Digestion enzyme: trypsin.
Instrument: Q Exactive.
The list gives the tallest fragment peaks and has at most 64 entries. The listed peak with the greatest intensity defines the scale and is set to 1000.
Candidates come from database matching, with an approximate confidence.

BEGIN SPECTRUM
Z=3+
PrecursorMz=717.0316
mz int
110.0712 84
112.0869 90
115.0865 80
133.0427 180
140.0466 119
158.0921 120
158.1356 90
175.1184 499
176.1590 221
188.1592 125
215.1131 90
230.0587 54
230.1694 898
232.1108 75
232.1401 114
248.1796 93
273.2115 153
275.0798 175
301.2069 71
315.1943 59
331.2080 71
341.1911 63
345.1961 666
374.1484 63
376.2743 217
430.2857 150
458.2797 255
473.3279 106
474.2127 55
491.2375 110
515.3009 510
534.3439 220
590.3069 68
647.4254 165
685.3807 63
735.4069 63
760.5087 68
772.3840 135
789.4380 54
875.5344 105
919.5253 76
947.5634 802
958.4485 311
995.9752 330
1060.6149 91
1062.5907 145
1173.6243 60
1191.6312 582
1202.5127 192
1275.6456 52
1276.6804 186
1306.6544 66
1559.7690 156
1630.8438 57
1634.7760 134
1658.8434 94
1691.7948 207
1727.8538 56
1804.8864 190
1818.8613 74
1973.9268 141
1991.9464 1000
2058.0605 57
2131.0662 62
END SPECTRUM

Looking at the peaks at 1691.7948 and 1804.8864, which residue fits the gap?
The observed gap, 113.0916, agrees with the residue mass of leucine or isoleucine (L/I), 113.0841.

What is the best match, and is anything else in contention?
* [TMT6plex]-DLGPC[Carbamidomethyl]ADEDK[TMT6plex]VC[Carbamidomethyl]VGR (prob. 99%)

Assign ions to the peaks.
112.0869: immonium R-NH3, 133.0427: immonium C(cam), 158.0921: y1-NH3, 175.1184: y1, 215.1131: y2-NH3, 230.1694: whole tag, 232.1401: y2, 331.2080: y3, 345.1961: b1, 430.2857: a2, 458.2797: b2, 474.2127: y4-NH3, 491.2375: y4, 515.3009: b3, 590.3069: y5, 772.3840: b5, 947.5634: y6, 958.4485: b7, 1062.5907: y7, 1173.6243: y8-H2O, 1191.6312: y8, 1202.5127: b9, 1306.6544: y9, 1559.7690: b10, 1630.8438: a11, 1634.7760: y12, 1658.8434: b11, 1691.7948: y13, 1804.8864: y14, 1818.8613: b12

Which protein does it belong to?
Uncharacterized protein (NEMVEDRAFT_v1g200800, A7RQZ8), residues 255 to 269.

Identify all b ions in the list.
b1, b2, b3, b5, b7, b9, b10, b11 and b12.